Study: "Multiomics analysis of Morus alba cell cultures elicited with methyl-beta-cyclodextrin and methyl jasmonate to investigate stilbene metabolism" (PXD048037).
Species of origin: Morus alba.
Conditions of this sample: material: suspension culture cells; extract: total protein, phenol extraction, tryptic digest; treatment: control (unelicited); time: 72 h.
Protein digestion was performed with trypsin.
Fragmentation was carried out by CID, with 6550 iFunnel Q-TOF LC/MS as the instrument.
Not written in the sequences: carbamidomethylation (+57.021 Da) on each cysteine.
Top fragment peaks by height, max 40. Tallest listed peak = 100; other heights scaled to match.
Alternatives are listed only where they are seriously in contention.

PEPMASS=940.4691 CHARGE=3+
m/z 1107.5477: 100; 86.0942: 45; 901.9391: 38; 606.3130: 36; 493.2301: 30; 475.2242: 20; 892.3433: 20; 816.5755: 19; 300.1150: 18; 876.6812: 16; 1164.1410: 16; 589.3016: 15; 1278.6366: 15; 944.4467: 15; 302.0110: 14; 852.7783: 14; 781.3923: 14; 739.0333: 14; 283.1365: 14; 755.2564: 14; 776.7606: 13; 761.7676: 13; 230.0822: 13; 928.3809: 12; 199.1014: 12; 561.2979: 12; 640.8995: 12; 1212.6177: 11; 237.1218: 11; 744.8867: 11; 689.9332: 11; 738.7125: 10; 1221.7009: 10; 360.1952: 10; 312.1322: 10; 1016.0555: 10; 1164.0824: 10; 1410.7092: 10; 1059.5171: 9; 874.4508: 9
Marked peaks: 901.9391 (y(17)^2); 1107.5477 (y(21)^2); 1164.0824 (y(22)^2); 493.2301 (b(4)); 606.3130 (b(5)); 744.8867 (b(13)^2); 1212.6177 (y(23)-18^2); 360.1952 (b(3)-18); 475.2242 (b(4)-18); 237.1218 (a(2)); 283.1365 (PGQ internal); 86.0942 (immonium L/I)
Likeliest peptide: YTIDLPSNISDIRPGQDVTVTTDNGK [60%]; anything else [40%]
Neutral mass: 2818.385 Da